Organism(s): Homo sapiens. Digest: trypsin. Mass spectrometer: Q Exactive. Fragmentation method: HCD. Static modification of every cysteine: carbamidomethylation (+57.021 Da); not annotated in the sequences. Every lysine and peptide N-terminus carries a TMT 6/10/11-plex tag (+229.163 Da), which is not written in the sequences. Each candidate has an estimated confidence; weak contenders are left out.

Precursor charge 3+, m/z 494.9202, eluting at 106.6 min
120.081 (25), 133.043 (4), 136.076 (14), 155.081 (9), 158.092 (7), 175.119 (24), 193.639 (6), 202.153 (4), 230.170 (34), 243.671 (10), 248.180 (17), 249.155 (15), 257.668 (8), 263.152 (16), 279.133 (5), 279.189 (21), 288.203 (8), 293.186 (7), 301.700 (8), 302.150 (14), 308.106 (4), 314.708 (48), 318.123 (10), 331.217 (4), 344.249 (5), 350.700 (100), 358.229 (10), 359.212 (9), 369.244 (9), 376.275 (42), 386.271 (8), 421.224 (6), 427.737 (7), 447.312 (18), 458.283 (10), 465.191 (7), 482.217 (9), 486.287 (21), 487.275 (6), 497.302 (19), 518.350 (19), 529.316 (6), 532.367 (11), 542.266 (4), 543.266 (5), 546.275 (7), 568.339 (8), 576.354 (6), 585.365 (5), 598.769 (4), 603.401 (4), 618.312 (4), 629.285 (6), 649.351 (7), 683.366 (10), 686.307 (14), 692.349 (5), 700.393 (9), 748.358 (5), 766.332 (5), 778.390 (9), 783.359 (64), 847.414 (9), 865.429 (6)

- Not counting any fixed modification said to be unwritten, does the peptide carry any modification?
  No, none.

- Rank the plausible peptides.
  RQADPGFFCR
Est. probability: 0.99

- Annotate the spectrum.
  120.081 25 imm F
133.043 4 imm C(cam)
136.076 14 unassigned
155.081 9 PG internal
158.092 7 y_1-NH3
175.119 24 y_1
193.639 6 b_1++
202.153 4 unassigned
230.170 34 whole tag
243.671 10 unassigned
248.180 17 unassigned
249.155 15 b_2-NH3++
257.668 8 b_2++
263.152 16 unassigned
279.133 5 unassigned
279.189 21 unassigned
288.203 8 unassigned
293.186 7 b_3++
301.700 8 unassigned
302.150 14 PGF internal
308.106 4 FC internal
314.708 48 unassigned
318.123 10 y_2-NH3
331.217 4 unassigned
344.249 5 unassigned
350.700 100 b_4++
358.229 10 unassigned
359.212 9 unassigned
369.244 9 unassigned
376.275 42 unassigned
386.271 8 b_1
421.224 6 unassigned
427.737 7 b_6++
447.312 18 unassigned
458.283 10 unassigned
465.191 7 y_3-NH3
482.217 9 y_3
486.287 21 unassigned
487.275 6 unassigned
497.302 19 b_2-NH3
518.350 19 unassigned
529.316 6 unassigned
532.367 11 unassigned
542.266 4 unassigned
543.266 5 unassigned
546.275 7 unassigned
568.339 8 b_3-NH3
576.354 6 unassigned
585.365 5 b_3
598.769 4 unassigned
603.401 4 unassigned
618.312 4 unassigned
629.285 6 y_4
649.351 7 unassigned
683.366 10 b_4-NH3
686.307 14 y_5
692.349 5 unassigned
700.393 9 b_4
748.358 5 unassigned
766.332 5 y_6-NH3
778.390 9 unassigned
783.359 64 y_6
847.414 9 unassigned
865.429 6 unassigned

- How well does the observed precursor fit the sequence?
  The calculated m/z equals 494.9206; accordingly, the error equals -0.9 ppm.